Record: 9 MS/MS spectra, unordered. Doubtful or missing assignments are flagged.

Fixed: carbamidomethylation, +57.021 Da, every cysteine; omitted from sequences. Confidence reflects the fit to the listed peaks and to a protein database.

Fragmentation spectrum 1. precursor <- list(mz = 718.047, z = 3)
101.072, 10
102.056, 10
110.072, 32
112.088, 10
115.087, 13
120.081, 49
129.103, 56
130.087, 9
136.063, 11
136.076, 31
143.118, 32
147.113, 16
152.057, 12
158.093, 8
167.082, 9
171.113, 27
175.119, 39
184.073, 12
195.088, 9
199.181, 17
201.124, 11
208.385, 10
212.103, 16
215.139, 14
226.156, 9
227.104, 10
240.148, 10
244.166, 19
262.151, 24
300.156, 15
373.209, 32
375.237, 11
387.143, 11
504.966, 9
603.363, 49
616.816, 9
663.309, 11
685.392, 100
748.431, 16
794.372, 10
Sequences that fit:
  AVELEPLRPPTRPPTVGS(+79.97)R [20%]
  AVELEPLRPPTRPPT(+79.97)VGSR [20%]
  AVELEPLRPPT(+79.97)RPPTVGSR [15%]
  something else [45%]
These differ only in where the modification sits.
Fragment matches under the best match: 102.056 -> E immonium, 112.088 -> R-NH3 immonium, 143.118 -> a2, 158.093 -> y1-NH3, 171.113 -> b2, 175.119 -> y1, 300.156 -> b3, 685.392 -> precursor-H3PO4+++

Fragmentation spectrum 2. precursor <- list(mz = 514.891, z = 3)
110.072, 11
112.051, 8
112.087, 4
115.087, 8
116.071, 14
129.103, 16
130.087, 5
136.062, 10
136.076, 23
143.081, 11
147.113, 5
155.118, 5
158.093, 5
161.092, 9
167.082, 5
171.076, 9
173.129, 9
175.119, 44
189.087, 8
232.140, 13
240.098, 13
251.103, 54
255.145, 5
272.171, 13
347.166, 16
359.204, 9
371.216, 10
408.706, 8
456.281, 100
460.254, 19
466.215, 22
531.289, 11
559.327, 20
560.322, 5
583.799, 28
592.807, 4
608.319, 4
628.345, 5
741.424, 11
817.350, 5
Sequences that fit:
  DYSREPS(+79.97)PALGDR [85%]
  DYS(+79.97)REPSPALGDR [10%]
These differ only in where the modification sits.
Protein's organism: Neurospora crassa
Fragment matches under the best match: 112.087 -> R-NH3 immonium, 136.076 -> Y immonium, 158.093 -> y1-NH3, 175.119 -> y1, 251.103 -> a2, 347.166 -> y3, 460.254 -> y4, 531.289 -> y5, 583.799 -> y11-H3PO4++, 628.345 -> y6, 817.350 -> b7-H3PO4

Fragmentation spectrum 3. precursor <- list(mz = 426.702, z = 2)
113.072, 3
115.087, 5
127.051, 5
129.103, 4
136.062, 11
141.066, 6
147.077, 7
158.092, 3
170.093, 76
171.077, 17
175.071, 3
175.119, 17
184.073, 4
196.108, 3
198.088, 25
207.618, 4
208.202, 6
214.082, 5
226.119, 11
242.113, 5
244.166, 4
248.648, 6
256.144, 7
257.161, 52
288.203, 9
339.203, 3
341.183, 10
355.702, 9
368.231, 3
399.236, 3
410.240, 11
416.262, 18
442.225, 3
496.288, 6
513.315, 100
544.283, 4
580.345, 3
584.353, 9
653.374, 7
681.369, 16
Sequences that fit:
  TS(+79.97)APQLR [85%]
  T(+79.97)SAPQLR [15%]
These differ only in where the modification sits.
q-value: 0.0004; Protein's organism: Neurospora crassa
Fragment matches under the best match: 158.092 -> y1-NH3, 171.077 -> b2-H3PO4, 175.119 -> y1, 226.119 -> int(PQ), 242.113 -> b3-H3PO4, 248.648 -> y4-NH3++, 257.161 -> y4++, 288.203 -> y2, 339.203 -> int(PQL), 399.236 -> y3-NH3, 410.240 -> int(APQL), 416.262 -> y3, 496.288 -> y4-NH3, 513.315 -> y4, 584.353 -> y5, 653.374 -> y6-H3PO4

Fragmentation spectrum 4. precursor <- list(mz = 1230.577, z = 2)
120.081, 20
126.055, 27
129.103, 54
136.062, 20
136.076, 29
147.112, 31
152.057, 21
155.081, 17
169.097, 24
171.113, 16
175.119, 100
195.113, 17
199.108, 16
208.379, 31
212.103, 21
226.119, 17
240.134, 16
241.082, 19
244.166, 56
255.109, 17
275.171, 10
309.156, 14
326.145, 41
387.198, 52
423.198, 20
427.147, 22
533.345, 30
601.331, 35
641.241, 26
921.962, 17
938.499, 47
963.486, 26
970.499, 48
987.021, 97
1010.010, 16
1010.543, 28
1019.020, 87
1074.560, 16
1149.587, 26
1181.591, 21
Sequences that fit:
  GGS(+79.97)AAPPPLKEGEDSLQIM(+15.99)VPDR [90%]
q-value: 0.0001; Protein's organism: Neurospora crassa
Fragment matches: 175.119 -> y1, 240.134 -> int(AAP), 255.109 -> b4-H3PO4, 326.145 -> b5-H3PO4, 387.198 -> y3, 423.198 -> b6-H3PO4, 533.345 -> int(PPPLK), 921.962 -> y16++, 938.499 -> y17-CH4SO++, 970.499 -> y17++, 987.021 -> y18-CH4SO++, 1010.010 -> y18-H2O++, 1019.020 -> y18++, 1074.560 -> y9, 1181.591 -> precursor-H3PO4++

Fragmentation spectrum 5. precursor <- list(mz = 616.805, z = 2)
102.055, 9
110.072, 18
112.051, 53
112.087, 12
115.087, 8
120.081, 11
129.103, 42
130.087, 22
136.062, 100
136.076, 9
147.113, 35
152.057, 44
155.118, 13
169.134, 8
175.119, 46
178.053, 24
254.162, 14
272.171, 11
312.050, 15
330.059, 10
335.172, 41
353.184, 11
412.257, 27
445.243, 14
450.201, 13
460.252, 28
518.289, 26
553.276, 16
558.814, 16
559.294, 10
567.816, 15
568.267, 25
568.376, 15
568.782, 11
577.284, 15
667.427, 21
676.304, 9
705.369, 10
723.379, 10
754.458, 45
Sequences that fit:
  (-17.03)-QS(+79.97)SLSVRPPAK [65%]
  (-17.03)-QSS(+79.97)LSVRPPAK [25%]
These differ only in where the modification sits.
Protein's organism: Neurospora crassa
Fragment matches under the best match: 112.087 -> R-NH3 immonium, 129.103 -> y1-H2O, 130.087 -> y1-NH3, 147.113 -> y1, 412.257 -> y4, 567.816 -> precursor-H3PO4++, 667.427 -> y6, 723.379 -> b7-H3PO4, 754.458 -> y7

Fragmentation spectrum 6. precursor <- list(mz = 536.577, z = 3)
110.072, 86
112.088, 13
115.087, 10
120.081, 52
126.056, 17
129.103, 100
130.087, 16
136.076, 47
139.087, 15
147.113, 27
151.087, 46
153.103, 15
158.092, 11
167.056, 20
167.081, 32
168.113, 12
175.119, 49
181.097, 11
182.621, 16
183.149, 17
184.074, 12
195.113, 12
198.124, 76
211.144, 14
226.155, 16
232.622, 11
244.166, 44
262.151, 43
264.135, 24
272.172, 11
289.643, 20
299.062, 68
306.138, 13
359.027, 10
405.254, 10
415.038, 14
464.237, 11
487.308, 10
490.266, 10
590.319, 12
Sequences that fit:
  RS(+79.97)HTNLDDVIDSR [50%]
  RSHT(+79.97)NLDDVIDSR [40%]
These differ only in where the modification sits.
Protein's organism: Neurospora crassa
Fragment matches under the best match: 110.072 -> H immonium, 112.088 -> R-NH3 immonium, 158.092 -> y1-NH3, 175.119 -> y1, 232.622 -> b4-H3PO4++, 262.151 -> y2, 289.643 -> b5-H3PO4++, 464.237 -> b4-H3PO4, 490.266 -> y4

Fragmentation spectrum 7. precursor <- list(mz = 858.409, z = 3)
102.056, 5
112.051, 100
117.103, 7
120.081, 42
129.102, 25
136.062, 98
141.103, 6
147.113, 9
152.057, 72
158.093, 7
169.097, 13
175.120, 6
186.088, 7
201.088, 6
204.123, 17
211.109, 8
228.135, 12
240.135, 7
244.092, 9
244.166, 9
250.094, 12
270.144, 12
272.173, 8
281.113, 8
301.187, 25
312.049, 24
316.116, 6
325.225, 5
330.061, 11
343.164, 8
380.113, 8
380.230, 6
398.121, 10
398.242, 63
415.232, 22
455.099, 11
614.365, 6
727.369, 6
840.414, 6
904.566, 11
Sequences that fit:
  DSTSSTPESSAPAAQT(+79.97)APAPAPVKPK [20%]
  DSTSST(+79.97)PESSAPAAQTAPAPAPVKPK [10%]
  DSTSS(+79.97)TPESSAPAAQTAPAPAPVKPK [5%]
  DSTS(+79.97)STPESSAPAAQTAPAPAPVKPK [5%]
  something else [60%]
These differ only in where the modification sits.
Fragment matches under the best match: 102.056 -> E immonium, 129.102 -> y1-H2O, 147.113 -> y1, 244.166 -> y2, 904.566 -> y9

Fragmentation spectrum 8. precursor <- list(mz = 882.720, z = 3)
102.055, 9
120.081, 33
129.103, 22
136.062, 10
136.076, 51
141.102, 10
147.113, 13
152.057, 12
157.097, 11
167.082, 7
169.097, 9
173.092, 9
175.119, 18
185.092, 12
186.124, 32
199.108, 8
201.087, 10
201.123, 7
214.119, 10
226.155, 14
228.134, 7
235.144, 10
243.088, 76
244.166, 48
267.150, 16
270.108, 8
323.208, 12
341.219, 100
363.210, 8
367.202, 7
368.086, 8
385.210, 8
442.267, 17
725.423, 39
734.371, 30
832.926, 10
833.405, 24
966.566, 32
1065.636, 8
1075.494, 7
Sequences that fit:
  AES(+79.97)PSDRS(+79.97)PDSEYVGALPSVTPPK [50%]
  AES(+79.97)PSDRSPDS(+79.97)EYVGALPSVTPPK [20%]
  AES(+79.97)PS(+79.97)DRSPDSEYVGALPSVTPPK [10%]
  something else [20%]
These differ only in where the modification sits.
Fragment matches under the best match: 102.055 -> E immonium, 129.103 -> y1-H2O, 136.076 -> Y immonium, 147.113 -> y1, 157.097 -> int(VG), 167.082 -> int(PS-H2O), 173.092 -> a2, 185.092 -> int(PS), 199.108 -> int(TP), 201.087 -> b2, 201.123 -> int(VT), 226.155 -> y2-H2O, 228.134 -> int(VGA), 244.166 -> y2, 270.108 -> b3-H3PO4, 323.208 -> y3-H2O, 341.219 -> y3, 363.210 -> y7++, 368.086 -> b3, 385.210 -> int(PSVT), 442.267 -> y4, 725.423 -> y7, 966.566 -> y10, 1065.636 -> y11

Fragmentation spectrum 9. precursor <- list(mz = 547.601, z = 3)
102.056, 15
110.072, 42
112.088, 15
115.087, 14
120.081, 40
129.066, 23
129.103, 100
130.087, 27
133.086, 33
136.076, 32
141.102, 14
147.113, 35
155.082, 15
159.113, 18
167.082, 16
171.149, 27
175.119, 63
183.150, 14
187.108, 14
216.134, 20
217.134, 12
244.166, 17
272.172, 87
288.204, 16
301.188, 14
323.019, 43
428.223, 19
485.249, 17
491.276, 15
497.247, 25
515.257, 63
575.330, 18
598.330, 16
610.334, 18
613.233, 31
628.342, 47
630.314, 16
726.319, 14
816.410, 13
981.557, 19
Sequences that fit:
  SKIGEDVSVISSS(+79.97)PR [80%]
  SKIGEDVSVISS(+79.97)SPR [20%]
These differ only in where the modification sits.
Protein's organism: Neurospora crassa
Fragment matches under the best match: 102.056 -> E immonium, 112.088 -> R-NH3 immonium, 175.119 -> y1, 216.134 -> b2, 272.172 -> y2, 428.223 -> y4-H3PO4, 497.247 -> y9-H2O++, 515.257 -> y5-H3PO4, 613.233 -> y5, 628.342 -> y6-H3PO4, 630.314 -> b6, 726.319 -> y6, 816.410 -> b8

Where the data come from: The sample was prepared from Neurospora crassa. The protease used was trypsin. Instrument | Q Exactive.